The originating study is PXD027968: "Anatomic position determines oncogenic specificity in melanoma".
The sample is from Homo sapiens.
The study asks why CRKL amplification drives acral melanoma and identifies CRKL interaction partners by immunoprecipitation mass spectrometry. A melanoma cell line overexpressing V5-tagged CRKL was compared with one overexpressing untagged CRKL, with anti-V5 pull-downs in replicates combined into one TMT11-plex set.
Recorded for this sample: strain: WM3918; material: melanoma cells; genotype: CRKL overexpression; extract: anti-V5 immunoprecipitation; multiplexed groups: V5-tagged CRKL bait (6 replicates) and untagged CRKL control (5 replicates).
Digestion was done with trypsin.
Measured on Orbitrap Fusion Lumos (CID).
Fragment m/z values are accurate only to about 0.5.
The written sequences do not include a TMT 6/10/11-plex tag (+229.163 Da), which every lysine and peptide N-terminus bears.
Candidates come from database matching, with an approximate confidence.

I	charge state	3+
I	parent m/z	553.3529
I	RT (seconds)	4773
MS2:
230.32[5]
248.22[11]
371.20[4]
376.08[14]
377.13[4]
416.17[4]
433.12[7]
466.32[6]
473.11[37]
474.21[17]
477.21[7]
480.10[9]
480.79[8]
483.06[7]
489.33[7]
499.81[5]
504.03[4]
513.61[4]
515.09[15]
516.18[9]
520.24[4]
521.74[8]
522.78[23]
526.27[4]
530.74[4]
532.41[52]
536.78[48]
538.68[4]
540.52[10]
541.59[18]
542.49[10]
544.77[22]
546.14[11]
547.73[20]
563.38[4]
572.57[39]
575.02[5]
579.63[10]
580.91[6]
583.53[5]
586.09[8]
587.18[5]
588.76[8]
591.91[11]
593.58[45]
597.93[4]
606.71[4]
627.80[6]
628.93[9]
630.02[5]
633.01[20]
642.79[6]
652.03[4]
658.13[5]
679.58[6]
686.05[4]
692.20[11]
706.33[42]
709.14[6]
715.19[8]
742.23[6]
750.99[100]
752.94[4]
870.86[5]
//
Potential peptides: {"GADKELLPK": "fair"}
Marked peaks: 376.08 = y1 | 480.10 = b5^2+ | 536.78 = b6^2+ | 633.01 = b8-18^2+ | 473.11 = y2 or b3 | 593.58 = y6^2+ or b7^2+ | 377.13 = y1 isotope